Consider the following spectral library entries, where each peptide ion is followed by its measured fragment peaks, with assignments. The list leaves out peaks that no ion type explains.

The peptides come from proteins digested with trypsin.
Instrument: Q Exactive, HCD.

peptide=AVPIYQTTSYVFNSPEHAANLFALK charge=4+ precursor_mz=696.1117
- (211.14 53) = internal PI
- (219.15 58) = internal VF-CO
- (223.11 25) = internal SY-CO
- (235.14 19) = internal YV-CO
- (247.14 32) = internal VF
- (251.10 19) = internal SY
- (260.20 37) = y2
- (262.12 24) = internal FN
- (263.14 12) = internal YV
- (292.13 26) = internal YQ
- (331.23 27) = y3
- (349.15 13) = internal FNS
- (374.21 29) = internal PIY
- (478.30 20) = y4
- (492.78 28) = y9²⁺
- (502.27 39) = internal PIYQ
- (603.31 17) = internal PIYQT
- (605.83 53) = y11²⁺
- (649.35 43) = y12²⁺
- (697.86 18) = y13-NH3²⁺
- (705.43 11) = y6
- (706.37 43) = y13²⁺
- (771.39 17) = y14-NH3²⁺
- (776.47 22) = y7
- (779.90 100) = y14²⁺
- (829.44 39) = y15²⁺
- (847.50 29) = y8
- (910.97 14) = y16²⁺
- (984.56 21) = y9
- (1210.66 42) = y11
- (1297.69 14) = y12
- (1411.73 9) = y13
- (1558.80 11) = y14
Probability correct: 0.99